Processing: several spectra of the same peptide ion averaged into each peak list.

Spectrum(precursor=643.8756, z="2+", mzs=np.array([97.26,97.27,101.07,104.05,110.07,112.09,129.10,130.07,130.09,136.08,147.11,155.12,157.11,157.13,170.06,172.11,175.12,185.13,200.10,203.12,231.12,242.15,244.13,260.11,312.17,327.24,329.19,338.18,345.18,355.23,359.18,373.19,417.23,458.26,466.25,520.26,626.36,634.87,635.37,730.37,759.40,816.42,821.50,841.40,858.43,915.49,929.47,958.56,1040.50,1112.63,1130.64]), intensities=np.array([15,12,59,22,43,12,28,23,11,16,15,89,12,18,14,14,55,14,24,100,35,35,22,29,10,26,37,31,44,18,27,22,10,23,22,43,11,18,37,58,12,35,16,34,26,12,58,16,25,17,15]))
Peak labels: 110.07 immonium H, 112.09 immonium R-NH3, 157.11 y1-H2O, 157.13 a2, 175.12 y1, 185.13 b2, 242.15 b3, 312.17 y3-NH3, 327.24 a4, 329.19 y3, 355.23 b4, 417.23 y8 2+, 466.25 y4, 634.87 precursor-H2O 2+, 635.37 precursor-NH3 2+, 759.40 y7-NH3, 816.42 y8-NH3, 821.50 b9, 915.49 y9-NH3, 958.56 b10, 1112.63 b12
Proposed peptide: LAGLVGPGRHPGR
How sure: 0.99
Could also be: none
Theoretical neutral mass: 1285.7367 Da; Explained intensity: 34%; Protein's organism: Escherichia coli

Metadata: This one is from Escherichia coli. The experiment used HCD for fragmentation.